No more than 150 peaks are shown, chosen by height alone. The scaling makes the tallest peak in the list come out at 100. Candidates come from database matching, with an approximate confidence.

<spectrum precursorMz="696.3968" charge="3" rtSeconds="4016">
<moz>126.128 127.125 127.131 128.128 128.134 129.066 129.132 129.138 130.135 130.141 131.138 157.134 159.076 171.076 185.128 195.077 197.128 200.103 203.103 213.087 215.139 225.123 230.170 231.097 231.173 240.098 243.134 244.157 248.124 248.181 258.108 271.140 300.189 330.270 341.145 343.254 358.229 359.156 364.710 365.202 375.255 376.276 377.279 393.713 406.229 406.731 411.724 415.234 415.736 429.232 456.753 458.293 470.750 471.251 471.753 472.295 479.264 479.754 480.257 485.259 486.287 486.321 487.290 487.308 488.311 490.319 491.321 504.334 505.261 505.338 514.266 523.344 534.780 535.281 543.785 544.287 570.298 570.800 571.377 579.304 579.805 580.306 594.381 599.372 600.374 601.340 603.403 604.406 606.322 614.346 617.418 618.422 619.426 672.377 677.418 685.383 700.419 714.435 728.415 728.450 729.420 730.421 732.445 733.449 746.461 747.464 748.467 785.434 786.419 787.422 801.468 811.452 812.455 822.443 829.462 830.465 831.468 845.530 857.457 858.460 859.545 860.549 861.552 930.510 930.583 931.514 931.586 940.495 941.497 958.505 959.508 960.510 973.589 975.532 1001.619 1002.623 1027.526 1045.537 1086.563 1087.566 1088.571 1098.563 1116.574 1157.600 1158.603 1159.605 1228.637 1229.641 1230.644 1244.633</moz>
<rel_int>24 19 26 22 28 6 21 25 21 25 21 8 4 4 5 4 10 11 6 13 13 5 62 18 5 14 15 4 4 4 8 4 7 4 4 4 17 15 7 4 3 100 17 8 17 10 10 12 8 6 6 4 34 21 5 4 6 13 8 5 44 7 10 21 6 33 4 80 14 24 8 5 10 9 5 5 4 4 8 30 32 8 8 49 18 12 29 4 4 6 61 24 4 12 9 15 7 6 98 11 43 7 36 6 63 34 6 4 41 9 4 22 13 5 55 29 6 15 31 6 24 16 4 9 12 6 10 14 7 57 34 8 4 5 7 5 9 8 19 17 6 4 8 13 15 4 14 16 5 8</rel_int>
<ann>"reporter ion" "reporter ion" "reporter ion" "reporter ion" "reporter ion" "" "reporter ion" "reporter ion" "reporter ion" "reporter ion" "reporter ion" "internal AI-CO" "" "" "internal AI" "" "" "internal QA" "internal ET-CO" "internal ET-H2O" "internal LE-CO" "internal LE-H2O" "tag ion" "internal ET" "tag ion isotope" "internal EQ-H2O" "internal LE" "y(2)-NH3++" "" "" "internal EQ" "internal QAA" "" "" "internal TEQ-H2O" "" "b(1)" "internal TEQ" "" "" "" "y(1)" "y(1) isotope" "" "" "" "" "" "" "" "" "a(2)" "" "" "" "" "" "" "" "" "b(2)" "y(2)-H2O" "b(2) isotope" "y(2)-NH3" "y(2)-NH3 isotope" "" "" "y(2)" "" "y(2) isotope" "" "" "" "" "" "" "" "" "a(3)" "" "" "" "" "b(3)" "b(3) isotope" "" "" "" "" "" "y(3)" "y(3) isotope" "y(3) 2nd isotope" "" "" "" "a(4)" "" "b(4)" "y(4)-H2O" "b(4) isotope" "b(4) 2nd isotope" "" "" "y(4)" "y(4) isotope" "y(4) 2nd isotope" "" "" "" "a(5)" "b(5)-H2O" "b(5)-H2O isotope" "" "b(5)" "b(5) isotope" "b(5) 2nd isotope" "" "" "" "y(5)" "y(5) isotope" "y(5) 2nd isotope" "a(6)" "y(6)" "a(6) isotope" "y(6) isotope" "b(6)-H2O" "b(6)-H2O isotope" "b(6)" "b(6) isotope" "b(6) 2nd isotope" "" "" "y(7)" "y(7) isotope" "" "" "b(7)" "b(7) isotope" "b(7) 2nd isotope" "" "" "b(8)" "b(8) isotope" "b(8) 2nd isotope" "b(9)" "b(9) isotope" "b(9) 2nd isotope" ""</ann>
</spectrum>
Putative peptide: [+229.1629]-QQLETEQAAIELQK[+229.1629] (0.99)
Modified residues: a TMT 6/10/11-plex tag on the N-terminus and a TMT 6/10/11-plex tag on K14
Elemental formula: C85[13C]8H157N21[15N]2O30
Calculated monoisotopic mass: 2086.1676 Da
Mass error: +0.5 ppm
Intensity explained: 70%
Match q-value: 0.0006
Precursor neutral mass: 2086.169 Da

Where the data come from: Sampled organism(s): Drosophila melanogaster. Recorded for this sample: run type: fraction series; strain: w1118; material: thorax (skeletal muscle), male; mixed conditions: age 1 week and 8 weeks; fraction: 7. The protease used was trypsin. Fragmentation by HCD; spectra measured on Orbitrap Fusion.